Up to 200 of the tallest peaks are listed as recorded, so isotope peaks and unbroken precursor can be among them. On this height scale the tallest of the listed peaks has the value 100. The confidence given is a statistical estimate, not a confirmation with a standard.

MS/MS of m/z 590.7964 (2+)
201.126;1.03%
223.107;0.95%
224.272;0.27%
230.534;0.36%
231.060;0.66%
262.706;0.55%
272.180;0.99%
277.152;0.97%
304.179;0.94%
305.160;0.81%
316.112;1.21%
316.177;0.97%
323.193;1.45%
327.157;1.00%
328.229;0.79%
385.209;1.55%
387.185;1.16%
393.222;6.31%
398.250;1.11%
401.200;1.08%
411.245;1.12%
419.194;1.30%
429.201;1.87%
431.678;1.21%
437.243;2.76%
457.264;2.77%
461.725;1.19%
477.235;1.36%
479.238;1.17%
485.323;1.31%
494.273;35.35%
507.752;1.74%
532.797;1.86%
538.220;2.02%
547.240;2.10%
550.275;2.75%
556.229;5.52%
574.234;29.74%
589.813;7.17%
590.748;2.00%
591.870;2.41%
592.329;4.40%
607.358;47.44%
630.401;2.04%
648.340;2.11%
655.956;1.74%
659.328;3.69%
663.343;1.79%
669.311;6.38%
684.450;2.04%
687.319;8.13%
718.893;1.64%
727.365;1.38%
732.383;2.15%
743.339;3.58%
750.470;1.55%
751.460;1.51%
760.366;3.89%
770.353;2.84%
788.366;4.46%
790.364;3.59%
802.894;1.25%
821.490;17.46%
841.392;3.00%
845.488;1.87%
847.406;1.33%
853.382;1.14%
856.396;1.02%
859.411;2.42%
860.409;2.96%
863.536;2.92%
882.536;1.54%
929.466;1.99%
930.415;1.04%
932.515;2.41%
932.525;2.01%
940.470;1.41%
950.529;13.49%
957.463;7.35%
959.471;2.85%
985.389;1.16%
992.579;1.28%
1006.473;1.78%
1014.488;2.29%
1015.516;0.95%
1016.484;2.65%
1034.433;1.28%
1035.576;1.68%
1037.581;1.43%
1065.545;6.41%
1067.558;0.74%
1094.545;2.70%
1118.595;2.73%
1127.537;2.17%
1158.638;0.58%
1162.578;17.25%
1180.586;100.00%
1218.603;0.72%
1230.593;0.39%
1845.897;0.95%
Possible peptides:
  DDEK(+86.04)LTAFR	90%
Modifications: hydroxyisobutyrylation on K4
Formula: C51H81N13O19
Theoretical neutral mass: 1179.5772 Da
Error: +0.9 ppm
Bond coverage: 8 of 8
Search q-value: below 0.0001
Source protein: NADH dehydrogenase [ubiquinone] 1 beta subcomplex subunit 1 (Ndufb1, P0DN34)
Location: 30-38
Protein's organism: Mus musculus
Measured neutral mass: 1179.578 Da
Annotated peaks: 1180.586 parent, 607.358 y5, 494.273 y4, 574.234 b4, 821.490 y6, 950.529 y7, 687.319 b5, 1065.545 y8, 669.311 b5-H2O, 393.222 y3, 556.229 b4-H2O, 788.366 b6, 760.366 a6, 659.328 a5, 841.392 b7-H2O, 770.353 b6-H2O, 457.264 EK(+86.04)L internal, 859.411 b7, 932.515 y7-H2O, 1006.473 b8, 411.245 y6²⁺, 304.179 y5²⁺, 305.160 y2-NH3, 231.060 b2

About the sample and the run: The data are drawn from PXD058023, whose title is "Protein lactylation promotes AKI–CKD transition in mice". Sample species: Mus musculus. Digested with trypsin. Note that the instrument was timsTOF Pro. Processing: isotope clusters collapsed and converted to charge 1; other peaks left as measured.